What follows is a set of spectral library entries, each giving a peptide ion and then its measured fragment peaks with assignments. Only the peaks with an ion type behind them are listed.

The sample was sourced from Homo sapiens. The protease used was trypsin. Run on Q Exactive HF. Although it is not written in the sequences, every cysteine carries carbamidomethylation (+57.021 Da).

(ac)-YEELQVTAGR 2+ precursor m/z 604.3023
129.066/27 [AG internal]; 136.076/419 [Imm-Y]; 158.093/45 [y1-17]; 175.119/135 [y1]; 178.086/999 [a1]
215.114/40 [y2-17]; 232.141/60 [y2]; 242.151/65 [LQ internal]; 259.092/54 [EE internal]; 286.151/27 [y3-17]
303.178/86 [y3]; 307.129/438 [a2]; 317.113/132 [b2-18]; 335.124/446 [b2]; 353.181/34 [ELQ-18 internal]
371.192/29 [ELQ internal]; 387.202/31 [y4-17]; 404.226/283 [y4]; 436.170/35 [a3]; 446.155/39 [b3-18]
464.167/375 [b3]; 503.294/355 [y5]; 577.248/44 [b4]; 613.345/42 [y6-18]; 614.328/140 [y6-17]
631.353/564 [y6]; 744.438/508 [y7]; 855.470/83 [y8-18]; 856.462/68 [y8-17]; 873.480/739 [y8]
984.510/63 [y9-18]; 1002.523/264 [y9]
Reliability: fairly high, 85%

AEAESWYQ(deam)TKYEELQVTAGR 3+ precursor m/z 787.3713
136.076/450 [Imm-Y]; 159.092/211 [Imm-W]; 173.092/736 [a2]; 173.128/98 [VT-28 internal]; 175.119/273 [y1]
201.087/999 [b2]; 201.122/136 [VT internal]; 230.150/129 [TK internal]; 242.149/77 [LQ internal]; 246.125/84 [SW-28 internal]
272.125/279 [b3]; 274.118/131 [SW internal]; 288.119/116 [AES internal]; 303.178/131 [y3]; 404.226/318 [y4]
503.295/366 [y5]; 631.354/340 [y6]; 697.864/111 [y12(2+)]; 744.442/241 [y7]; 762.395/83 [y13(2+)]
843.924/210 [y14(2+)]; 873.480/250 [y8]; 936.960/102 [y15(2+)]; 1002.522/366 [y9]; 1045.003/95 [y17(2+)]
1080.523/243 [y18(2+)]; 1165.587/622 [y10]; 1293.675/187 [y11]; 1394.730/200 [y12]; 1523.786/128 [y13]
Reliability: high, 99%